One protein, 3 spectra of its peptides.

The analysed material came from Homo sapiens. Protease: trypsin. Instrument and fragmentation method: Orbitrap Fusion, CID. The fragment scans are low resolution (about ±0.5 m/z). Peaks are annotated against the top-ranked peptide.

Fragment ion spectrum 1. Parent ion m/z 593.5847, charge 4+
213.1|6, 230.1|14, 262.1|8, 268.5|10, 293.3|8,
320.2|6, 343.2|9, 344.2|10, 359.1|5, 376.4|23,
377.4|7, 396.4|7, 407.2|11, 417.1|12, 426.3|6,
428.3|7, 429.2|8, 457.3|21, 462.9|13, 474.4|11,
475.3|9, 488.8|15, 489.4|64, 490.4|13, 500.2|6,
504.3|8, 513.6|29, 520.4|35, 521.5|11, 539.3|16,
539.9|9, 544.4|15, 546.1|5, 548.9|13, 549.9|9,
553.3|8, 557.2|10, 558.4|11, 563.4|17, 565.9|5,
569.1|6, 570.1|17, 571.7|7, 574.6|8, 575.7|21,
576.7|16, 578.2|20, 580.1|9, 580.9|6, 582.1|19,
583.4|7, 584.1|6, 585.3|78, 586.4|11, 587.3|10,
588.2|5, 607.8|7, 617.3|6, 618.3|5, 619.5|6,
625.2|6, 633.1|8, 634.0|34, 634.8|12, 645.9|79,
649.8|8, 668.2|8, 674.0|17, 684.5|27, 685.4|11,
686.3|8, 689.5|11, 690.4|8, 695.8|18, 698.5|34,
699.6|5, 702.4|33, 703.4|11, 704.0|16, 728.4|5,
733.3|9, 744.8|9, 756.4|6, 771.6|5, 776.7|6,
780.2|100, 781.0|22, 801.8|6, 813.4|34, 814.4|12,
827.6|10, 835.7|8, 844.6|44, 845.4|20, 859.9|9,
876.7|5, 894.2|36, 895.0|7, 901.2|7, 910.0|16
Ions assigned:
- 344.2: b1
- 457.3: b2
- 520.4: y10^3
- 553.3: y4
- 570.1: y7^2
- 585.3: b3
- 586.4: b3 M+1
- 617.3: b8^2
- 634.0: y8^2
- 668.2: y5
- 674.0: b9^2
- 684.5: b4
- 685.4: b4 M+1
- 698.5: y9^2
- 780.2: y10^2
- 813.4: b5
- 814.4: b5 M+1
- 844.6: y11^2
- 894.2: y12^2
- 910.0: b11^2
Assignment: (+229.16)-NLQVEYEQLK(+229.16)DQHLR 0.99

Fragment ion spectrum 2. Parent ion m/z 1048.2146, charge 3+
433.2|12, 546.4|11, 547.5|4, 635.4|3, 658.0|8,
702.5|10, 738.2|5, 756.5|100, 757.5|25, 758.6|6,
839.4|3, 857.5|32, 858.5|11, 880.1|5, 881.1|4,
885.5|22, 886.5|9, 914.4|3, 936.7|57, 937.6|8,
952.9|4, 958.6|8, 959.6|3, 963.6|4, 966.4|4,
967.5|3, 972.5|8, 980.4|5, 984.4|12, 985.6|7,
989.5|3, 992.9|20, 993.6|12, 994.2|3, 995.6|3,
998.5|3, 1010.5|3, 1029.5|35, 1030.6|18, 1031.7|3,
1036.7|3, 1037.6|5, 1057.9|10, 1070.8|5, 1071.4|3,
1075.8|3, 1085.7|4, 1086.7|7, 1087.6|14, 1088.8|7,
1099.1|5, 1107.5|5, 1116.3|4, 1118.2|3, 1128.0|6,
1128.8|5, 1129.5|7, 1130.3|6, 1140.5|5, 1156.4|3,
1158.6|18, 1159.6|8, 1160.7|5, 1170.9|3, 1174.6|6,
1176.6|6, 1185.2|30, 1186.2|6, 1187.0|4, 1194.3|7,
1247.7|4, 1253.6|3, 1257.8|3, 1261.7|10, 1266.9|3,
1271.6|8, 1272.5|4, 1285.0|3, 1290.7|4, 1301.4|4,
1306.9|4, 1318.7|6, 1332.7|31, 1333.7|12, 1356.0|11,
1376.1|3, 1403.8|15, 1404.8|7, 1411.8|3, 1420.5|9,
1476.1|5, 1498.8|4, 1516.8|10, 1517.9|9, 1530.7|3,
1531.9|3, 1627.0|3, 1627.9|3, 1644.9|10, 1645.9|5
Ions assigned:
- 433.2: y3
- 546.4: y4
- 547.5: y4 M+1
- 702.5: b12^2
- 756.5: y6
- 757.5: y6 M+1
- 857.5: b6
- 858.5: b6 M+1
- 880.1: b15^2
- 885.5: y7
- 886.5: y7 M+1
- 936.7: b16^2
- 958.6: b7
- 959.6: b7 M+1
- 972.5: y8
- 992.9: b17^2
- 1029.5: y9
- 1030.6: y9 M+1
- 1057.9: b18^2
- 1087.6: b8
- 1158.6: y10
- 1159.6: y10 M+1
- 1174.6: b9
- 1185.2: b21-H2O^2
- 1261.7: b10
- 1271.6: y11
- 1272.5: y11 M+1
- 1332.7: b11
- 1333.7: b11 M+1
- 1356.0: b24^2
- 1403.8: b12
- 1404.8: b12 M+1
- 1420.5: b25^2
- 1516.8: b13
- 1517.9: b13 M+1
- 1644.9: b14
- 1645.9: b14 M+1
Assignment: (+229.16)-ADLNTITESSAALQNLIEGSEPILEER 0.99

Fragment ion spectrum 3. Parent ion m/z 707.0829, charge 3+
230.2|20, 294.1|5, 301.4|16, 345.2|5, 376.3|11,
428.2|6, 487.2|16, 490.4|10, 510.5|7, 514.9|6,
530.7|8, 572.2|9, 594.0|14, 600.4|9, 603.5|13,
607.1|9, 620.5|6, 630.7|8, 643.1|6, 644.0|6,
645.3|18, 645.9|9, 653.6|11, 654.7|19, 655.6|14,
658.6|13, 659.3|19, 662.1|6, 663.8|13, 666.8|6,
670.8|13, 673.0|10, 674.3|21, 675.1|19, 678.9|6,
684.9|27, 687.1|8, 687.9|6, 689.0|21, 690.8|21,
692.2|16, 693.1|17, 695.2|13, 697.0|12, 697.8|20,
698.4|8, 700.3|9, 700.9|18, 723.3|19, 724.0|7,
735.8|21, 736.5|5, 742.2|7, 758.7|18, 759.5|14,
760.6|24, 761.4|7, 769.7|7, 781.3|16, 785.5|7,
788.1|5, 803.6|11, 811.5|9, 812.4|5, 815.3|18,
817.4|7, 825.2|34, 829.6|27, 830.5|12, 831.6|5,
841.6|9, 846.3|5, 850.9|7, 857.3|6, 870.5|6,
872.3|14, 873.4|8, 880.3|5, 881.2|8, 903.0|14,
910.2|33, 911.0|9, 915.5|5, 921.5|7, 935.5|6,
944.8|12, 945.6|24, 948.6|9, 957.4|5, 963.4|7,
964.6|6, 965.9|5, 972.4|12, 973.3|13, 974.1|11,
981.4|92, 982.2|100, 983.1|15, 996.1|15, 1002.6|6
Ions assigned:
- 301.4: b1
- 376.3: y1
- 487.2: b2
- 490.4: y2
- 600.4: b3
- 603.5: y3
- 674.3: y4
- 760.6: y9^2
- 785.5: y5-H2O
- 803.6: y5
- 910.2: y11^2
Assignment: (+229.16)-AWLTEK(+229.16)EEALNK(+229.16) 0.99

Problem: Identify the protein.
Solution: Utrophin (UTRN, P46939).